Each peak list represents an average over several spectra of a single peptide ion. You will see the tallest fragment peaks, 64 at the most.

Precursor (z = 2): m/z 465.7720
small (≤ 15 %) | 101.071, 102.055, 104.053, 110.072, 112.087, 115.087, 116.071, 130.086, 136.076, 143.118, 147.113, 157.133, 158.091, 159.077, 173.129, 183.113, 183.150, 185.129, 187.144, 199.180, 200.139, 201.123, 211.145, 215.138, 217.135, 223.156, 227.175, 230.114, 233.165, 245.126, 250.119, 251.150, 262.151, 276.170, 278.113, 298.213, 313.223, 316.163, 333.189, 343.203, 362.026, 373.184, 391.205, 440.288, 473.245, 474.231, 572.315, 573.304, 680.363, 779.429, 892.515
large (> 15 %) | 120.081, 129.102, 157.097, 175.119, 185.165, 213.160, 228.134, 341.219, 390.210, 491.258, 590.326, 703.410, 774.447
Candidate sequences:
1. [+43.0058]-IALVTGASR (confidence 99%)
PTMs: carbamylation on the N-terminus
Theoretical neutral mass: 929.5294 Da
Explained intensity: 83%
Bond coverage: 8 of 8
From protein: 3-oxoacyl-[acyl-carrier-protein] reductase FabG (fabG, P0AEK2)
Protein positions: 7-15
Organism: Escherichia coli
Explained peaks:
ion	m/z
y1+ +R	175.119
y2+ +S	262.151
y3+ +A	333.189
y4+ +G	390.210
y5+ +T	491.258
y6+ +V	590.326
y7+ +L	703.410
y8+ +A	774.447
b1+ +[+43.0058]-I	157.097
b2+ +A	228.134
b3+ +L	341.219
b4+ +V	440.288
y1-NH3+	158.091
y2-NH3+	245.126
y3-NH3+	316.163
y4-NH3+	373.184
y5-H2O+	473.245
y5-NH3+	474.231
y6-H2O+	572.315
y6-NH3+	573.304
y7-H2O++	343.203
a1+	129.102
a2+	200.139
a3+	313.223
internal AL-CO	157.133
internal TG	159.077
internal VT-CO	173.129
internal VT-H2O	183.113
internal AL	185.129
internal LV-CO	185.165
internal VT	201.123
internal LV	213.160
internal TGA	230.114
immonium R-NH3	112.087

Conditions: Taxonomy: Escherichia coli. Fragmented by HCD.